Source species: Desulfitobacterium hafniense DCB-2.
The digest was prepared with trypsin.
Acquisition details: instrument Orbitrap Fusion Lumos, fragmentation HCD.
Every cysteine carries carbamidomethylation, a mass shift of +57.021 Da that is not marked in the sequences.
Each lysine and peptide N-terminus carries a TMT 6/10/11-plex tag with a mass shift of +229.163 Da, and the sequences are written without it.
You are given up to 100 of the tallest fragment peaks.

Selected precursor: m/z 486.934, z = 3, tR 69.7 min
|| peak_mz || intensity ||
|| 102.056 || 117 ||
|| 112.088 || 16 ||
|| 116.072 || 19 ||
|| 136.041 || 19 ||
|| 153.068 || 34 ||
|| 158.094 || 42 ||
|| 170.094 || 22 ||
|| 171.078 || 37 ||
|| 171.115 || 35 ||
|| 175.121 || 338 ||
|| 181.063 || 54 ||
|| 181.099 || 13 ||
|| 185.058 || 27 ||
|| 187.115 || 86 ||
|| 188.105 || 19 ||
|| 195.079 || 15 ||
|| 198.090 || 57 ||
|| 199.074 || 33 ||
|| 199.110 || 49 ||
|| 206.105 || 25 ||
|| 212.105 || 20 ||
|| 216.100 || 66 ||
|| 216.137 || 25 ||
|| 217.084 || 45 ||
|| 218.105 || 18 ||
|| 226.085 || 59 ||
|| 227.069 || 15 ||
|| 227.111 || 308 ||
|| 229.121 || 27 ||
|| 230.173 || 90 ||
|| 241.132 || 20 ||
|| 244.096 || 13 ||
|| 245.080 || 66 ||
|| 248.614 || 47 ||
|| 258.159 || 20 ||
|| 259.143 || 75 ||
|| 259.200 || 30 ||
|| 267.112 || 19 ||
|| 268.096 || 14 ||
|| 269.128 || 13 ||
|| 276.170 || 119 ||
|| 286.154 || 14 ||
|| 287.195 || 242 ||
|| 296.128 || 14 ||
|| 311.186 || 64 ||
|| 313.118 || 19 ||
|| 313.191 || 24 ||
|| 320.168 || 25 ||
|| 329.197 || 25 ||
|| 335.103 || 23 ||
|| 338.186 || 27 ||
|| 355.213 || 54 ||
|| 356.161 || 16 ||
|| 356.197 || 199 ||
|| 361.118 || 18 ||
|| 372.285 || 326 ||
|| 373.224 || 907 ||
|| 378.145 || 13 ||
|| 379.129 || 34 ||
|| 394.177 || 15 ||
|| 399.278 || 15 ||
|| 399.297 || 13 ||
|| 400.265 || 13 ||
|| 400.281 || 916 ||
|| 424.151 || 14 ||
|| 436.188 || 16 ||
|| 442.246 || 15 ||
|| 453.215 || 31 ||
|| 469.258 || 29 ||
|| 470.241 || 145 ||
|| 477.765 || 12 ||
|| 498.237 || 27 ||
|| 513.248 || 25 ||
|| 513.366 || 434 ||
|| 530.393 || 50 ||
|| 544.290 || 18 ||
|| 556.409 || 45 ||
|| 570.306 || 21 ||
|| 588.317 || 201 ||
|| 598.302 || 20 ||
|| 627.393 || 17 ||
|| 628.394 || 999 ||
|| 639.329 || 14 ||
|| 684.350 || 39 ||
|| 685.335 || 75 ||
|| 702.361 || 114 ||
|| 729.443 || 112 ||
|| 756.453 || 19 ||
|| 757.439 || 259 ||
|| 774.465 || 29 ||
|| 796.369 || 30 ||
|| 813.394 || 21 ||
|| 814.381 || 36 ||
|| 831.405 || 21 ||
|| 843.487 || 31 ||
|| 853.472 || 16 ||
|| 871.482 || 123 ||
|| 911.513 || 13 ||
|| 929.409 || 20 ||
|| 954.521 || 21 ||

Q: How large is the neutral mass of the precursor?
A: 1457.780 Da, found by subtracting 1.00728 from the m/z and multiplying the difference by 3.

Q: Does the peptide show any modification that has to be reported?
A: No modifications to list.

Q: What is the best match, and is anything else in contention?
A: GLLDENTNPTR [confident, 99%]

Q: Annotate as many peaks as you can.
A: {"b4": 628.394, "b2": 400.281, "y3": 373.224, "b3": 513.366, "y1": 175.121, "a2": 372.285, "b5": 757.439, "b1": 287.195, "y5": 588.317, "y3-17": 356.197, "y4-17": 470.241, "b6": 871.482, "y2": 276.170, "Imm-E": 102.056, "y6": 702.361, "a5": 729.443, "intact tag": 230.173, "y3^2": 187.115, "y2-17": 259.143, "y6-17": 685.335, "internal DE": 245.080, "internal NT": 216.100, "internal EN-18": 226.085, "internal NT-18": 198.090, "y3-18": 355.213, "internal PT": 199.110, "internal DE-28": 217.084, "y1-17": 158.094, "y6-18": 684.350, "y7-17": 814.381, "internal PT-28": 171.115, "a6": 843.487, "a1": 259.200, "y4-18": 469.258, "internal LD": 229.121, "y7": 831.405, "b7-18": 954.521, "y7-18": 813.394, "y5-18": 570.306, "internal NP": 212.105, "y2-18": 258.159, "y8-17": 929.409, "internal NT-28": 188.105, "Imm-R-17": 112.088, "b6-18": 853.472, "internal DE-18": 227.069, "internal EN": 244.096, "internal PT-18": 181.099}

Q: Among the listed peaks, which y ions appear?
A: y1, y2, y3, y5, y6 and y7.

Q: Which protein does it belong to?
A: Aldehyde oxidase and xanthine dehydrogenase molybdopterin binding (Dhaf_3146, B8G1B6), residues 113 to 123.

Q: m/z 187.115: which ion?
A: m/z 187.115 is identified as y3^2, representing the last 3 residues (PTR), charge 2+.